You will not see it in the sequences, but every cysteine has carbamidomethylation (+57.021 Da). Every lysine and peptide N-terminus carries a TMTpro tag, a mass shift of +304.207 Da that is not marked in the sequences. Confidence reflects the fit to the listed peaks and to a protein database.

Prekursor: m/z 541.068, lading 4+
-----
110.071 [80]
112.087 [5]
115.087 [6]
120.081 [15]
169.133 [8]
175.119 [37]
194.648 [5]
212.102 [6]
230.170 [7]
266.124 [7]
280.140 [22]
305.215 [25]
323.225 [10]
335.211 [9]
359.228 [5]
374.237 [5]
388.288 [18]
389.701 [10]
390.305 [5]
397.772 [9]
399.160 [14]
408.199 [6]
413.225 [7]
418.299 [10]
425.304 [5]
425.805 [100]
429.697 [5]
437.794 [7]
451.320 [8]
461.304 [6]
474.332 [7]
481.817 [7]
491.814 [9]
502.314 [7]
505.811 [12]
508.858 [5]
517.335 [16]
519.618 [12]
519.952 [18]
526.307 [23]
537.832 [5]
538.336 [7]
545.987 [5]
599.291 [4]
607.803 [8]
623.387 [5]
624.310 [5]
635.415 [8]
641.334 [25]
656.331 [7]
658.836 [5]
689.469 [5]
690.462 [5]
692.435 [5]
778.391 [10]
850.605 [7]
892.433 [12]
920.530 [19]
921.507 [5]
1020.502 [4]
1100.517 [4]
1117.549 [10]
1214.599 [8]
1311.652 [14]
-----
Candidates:
1) LKPPPQNHDLTHR	99%
Elemental formula: C84[13C]14H159N25[15N]4O25
Theoretical neutral mass: 2160.2413 Da
Cleavages seen: 11 of 12
Organism: Homo sapiens
Explained peaks:
| m/z | ion |
|---|---|
| 425.805 | b2^2+ |
| 110.071 | immonium H |
| 175.119 | y1 |
| 641.334 | y5 |
| 305.215 | cleaved tag |
| 526.307 | y4 |
| 1311.652 | y11 |
| 892.433 | y7 |
| 1117.549 | y9 |
| 418.299 | b1 |
| 778.391 | y6 |
| 389.701 | y6^2+ |
| 607.803 | y10^2+ |
| 1214.599 | y10 |
| 635.415 | b6^2+ |
| 474.332 | b3^2+ |
| 850.605 | b2 |
| 413.225 | y3 |
| 656.331 | y11^2+ |
| 112.087 | immonium R-17 |
| 692.435 | b7^2+ |
| 390.305 | a1 |
| 545.987 | b9^3+ |
| 624.310 | y5-17 |
| 1020.502 | y8 |
| 599.291 | y10-17^2+ |
| 1100.517 | y9-17 |

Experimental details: Derived from Homo sapiens. Sample details: material: cells. Cleavage enzyme: trypsin. Fragmentation method: HCD.